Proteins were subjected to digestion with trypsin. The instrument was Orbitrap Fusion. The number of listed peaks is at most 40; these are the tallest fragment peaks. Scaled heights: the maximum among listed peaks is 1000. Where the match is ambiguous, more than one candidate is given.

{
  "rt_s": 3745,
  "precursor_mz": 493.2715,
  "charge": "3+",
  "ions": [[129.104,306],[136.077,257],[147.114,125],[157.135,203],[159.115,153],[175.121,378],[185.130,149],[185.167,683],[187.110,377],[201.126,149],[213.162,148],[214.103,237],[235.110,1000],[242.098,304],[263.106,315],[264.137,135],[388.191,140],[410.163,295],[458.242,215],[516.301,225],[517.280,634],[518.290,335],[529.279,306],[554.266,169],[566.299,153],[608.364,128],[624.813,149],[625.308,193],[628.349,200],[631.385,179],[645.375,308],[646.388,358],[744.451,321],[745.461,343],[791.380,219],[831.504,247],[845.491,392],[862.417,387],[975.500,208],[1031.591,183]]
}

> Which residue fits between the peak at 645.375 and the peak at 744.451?
The gap is 99.076, which matches valine (V), residue mass 99.068.

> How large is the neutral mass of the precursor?
Applying (m/z − 1.00728) × 3 yields 1476.793 Da.

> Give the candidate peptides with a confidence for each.
1. DFAISVTVKPSSAR, high, 99%

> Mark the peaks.
175.121 [y1]; 235.110 [a2]; 263.106 [b2]; 516.301 [y10++]; 517.280 [y5]; 608.364 [y12++]; 628.349 [y6-NH3]; 645.375 [y6]; 744.451 [y7]; 845.491 [y8]; 1031.591 [y10]